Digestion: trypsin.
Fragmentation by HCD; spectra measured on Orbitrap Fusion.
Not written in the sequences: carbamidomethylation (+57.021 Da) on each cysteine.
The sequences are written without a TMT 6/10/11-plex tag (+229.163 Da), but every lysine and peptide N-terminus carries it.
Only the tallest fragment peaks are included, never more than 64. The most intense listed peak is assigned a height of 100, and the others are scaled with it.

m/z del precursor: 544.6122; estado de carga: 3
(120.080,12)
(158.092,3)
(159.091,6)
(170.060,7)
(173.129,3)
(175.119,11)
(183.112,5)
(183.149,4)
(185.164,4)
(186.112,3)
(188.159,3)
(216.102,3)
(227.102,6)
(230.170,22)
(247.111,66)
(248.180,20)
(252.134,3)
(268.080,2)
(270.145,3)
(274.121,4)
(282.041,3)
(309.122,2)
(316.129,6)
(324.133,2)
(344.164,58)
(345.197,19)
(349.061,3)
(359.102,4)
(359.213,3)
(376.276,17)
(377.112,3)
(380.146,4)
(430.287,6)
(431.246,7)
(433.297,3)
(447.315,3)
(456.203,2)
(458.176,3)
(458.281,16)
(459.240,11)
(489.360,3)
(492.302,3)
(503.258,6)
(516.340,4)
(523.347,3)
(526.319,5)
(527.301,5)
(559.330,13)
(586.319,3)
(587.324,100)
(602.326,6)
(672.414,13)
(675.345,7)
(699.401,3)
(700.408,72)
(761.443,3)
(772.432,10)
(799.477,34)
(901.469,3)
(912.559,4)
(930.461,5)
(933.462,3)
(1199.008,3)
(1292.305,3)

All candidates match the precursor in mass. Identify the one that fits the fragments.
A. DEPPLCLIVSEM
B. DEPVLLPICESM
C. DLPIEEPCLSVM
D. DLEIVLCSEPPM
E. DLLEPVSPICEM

D: DLEIVLCSEPPM. Number of matched b and y ions: 1 for A, 1 for B, 2 for C, 8 for D and 3 for E.

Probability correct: 99%
Fragment ions:
587.32  b3
700.41  b4
247.11  y2
344.16  y3
799.48  b5
230.17  tag ion
345.20  b1
458.28  b2
672.41  a4
559.33  a3
227.10  int. EP
430.29  a2
912.56  b6
359.10  int. CSE-18
274.12  int. LC
377.11  int. CSE